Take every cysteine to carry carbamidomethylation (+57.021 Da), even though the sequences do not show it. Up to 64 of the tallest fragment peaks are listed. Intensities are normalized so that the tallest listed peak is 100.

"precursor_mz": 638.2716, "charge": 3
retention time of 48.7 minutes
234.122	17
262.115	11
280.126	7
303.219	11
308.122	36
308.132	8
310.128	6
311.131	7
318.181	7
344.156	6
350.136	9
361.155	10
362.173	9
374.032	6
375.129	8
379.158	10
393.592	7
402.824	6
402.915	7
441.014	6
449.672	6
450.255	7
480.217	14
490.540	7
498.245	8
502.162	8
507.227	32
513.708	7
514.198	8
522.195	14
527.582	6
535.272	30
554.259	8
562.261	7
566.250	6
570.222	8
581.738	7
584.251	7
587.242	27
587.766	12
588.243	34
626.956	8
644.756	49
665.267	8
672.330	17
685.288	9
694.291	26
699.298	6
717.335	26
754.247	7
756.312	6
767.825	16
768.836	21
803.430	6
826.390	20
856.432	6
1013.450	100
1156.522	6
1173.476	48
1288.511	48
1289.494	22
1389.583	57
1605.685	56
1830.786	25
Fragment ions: {"a3": 280.126, "b3": 308.122, "int. AFV": 318.181, "b4-H2O": 361.155, "int. FVD": 362.173, "b4": 379.158, "int. CPDE": 502.162, "y8++": 507.227, "y4": 535.272, "y9++": 587.242, "y10++": 644.756, "int. PDEHW": 665.267, "y5": 672.330, "y11-H2O++": 685.288, "y11++": 694.291, "y12++": 767.825, "y8": 1013.450, "y9": 1173.476, "y10": 1288.511, "y13": 1605.685}
Possible identities: {"SGYAFVDCPDEHWAMK": "99%"}
Monoisotopic mass: 1911.7920 Da | Intensity explained: 53% | Cleavages seen: 8 of 15 | Protein match: Insulin-like growth factor 2 mRNA-binding protein 1 (IGF2BP1, Q9NZI8) | Measured neutral mass: 1911.793 Da

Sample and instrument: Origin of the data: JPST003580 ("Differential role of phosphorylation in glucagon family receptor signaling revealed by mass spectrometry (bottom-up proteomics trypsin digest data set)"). The sample comes from Homo sapiens. Experimental condition: strain: FreeStyle 293-F; material: cells; treatment: biotinylated GCGR agonist; dose: 1 µM; time: 10 min. Digestion enzyme: trypsin.